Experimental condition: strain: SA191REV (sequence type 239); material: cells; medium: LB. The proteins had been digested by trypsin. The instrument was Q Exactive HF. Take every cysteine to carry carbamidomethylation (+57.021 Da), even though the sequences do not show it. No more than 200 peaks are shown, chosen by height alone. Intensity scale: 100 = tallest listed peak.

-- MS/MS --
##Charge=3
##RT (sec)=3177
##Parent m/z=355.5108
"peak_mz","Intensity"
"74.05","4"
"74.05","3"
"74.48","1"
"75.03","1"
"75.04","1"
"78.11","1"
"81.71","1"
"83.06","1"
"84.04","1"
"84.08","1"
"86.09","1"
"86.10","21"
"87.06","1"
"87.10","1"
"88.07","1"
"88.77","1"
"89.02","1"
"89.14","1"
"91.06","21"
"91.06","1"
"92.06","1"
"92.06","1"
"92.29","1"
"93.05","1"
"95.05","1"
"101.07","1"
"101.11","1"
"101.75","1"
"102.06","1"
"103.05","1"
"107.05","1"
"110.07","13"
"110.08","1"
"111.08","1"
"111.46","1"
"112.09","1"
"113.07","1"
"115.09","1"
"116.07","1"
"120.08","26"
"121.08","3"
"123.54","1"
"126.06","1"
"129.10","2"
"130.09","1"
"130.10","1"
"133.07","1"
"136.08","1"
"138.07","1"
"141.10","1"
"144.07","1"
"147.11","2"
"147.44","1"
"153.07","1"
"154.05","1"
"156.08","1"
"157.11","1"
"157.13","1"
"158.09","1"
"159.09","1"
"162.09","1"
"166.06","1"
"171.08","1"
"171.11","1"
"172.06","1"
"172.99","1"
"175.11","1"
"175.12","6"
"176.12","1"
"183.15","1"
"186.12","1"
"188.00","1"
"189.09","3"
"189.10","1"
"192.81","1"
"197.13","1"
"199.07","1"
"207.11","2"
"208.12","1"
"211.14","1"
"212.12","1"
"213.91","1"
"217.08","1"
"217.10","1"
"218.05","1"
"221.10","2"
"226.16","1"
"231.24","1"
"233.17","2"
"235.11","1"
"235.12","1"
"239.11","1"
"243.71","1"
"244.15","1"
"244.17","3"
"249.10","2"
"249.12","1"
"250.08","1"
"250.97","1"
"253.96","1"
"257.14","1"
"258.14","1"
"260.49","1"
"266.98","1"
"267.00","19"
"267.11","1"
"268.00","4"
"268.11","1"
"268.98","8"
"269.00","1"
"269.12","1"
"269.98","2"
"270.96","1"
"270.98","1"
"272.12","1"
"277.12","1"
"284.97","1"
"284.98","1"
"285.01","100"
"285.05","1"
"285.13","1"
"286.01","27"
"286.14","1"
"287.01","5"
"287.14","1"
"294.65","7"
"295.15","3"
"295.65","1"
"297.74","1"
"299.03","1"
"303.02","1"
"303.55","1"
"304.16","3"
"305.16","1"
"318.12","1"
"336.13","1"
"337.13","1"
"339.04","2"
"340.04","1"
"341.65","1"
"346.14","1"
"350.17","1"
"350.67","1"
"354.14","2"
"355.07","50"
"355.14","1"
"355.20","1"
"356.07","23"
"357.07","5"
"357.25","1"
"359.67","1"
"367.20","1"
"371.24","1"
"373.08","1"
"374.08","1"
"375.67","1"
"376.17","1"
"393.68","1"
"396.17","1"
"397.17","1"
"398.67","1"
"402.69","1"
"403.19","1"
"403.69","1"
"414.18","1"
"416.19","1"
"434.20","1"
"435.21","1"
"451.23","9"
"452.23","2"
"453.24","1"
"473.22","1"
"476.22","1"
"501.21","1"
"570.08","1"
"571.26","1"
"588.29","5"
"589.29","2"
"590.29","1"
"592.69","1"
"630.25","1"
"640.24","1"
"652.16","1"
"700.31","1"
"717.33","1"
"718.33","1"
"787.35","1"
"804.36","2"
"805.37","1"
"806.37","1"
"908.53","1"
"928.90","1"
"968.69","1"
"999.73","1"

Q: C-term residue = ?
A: Arginine (R).

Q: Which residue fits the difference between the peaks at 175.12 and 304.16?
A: The gap is 129.04, which matches glutamate (E), residue mass 129.04.

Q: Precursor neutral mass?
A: It is 1063.511 Da, since (m/z − 1.00728) × 3 gives that value.

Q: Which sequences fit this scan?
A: LFSEHFER, 99%

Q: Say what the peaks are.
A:
- immonium E-H2O, 84.04
- immonium L/I, 86.10
- immonium L/I 13C, 87.10
- immonium E, 102.06
- immonium H, 110.07
- immonium H 13C, 111.08
- immonium R-NH3, 112.09
- immonium F, 120.08
- immonium F 13C, 121.08
- y1-H2O, 157.11
- y1-NH3, 158.09
- y1, 175.12
- y1 13C, 176.12
- a2, 233.17
- y2-NH3, 287.14
- y4++, 294.65
- y4++ 13C, 295.15
- y4++ 13C2, 295.65
- y2, 304.16
- y2 13C, 305.16
- int(SEH-H2O), 336.13
- int(SEH-H2O) 13C, 337.13
- y5-H2O++, 350.17
- y5-H2O++ 13C, 350.67
- int(SEH), 354.14
- y6-H2O++, 393.68
- int(EHF-H2O), 396.17
- int(EHF-H2O) 13C, 397.17
- y6++, 402.69
- y6++ 13C, 403.19
- y6++ 13C2, 403.69
- int(EHF), 414.18
- y3-NH3, 434.20
- y3-NH3 13C, 435.21
- y3, 451.23
- y3 13C, 452.23
- y3 13C2, 453.24
- y7++, 476.22
- int(FSEH), 501.21
- y4-NH3, 571.26
- y4, 588.29
- y4 13C, 589.29
- y4 13C2, 590.29
- y5, 717.33
- y5 13C, 718.33
- y6, 804.36
- y6 13C, 805.37
- y6 13C2, 806.37

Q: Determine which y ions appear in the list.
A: y1, y2, y3, y4, y5, y6 and y7.

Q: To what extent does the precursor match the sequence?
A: Compared with the calculated m/z (355.5102), the error amounts to +1.8 ppm.

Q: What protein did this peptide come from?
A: DNA gyrase subunit B (gyrB, P0A0K8), residues 363 to 370; it is shared, with other genes numbering 1.

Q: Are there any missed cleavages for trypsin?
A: No missed cleavages.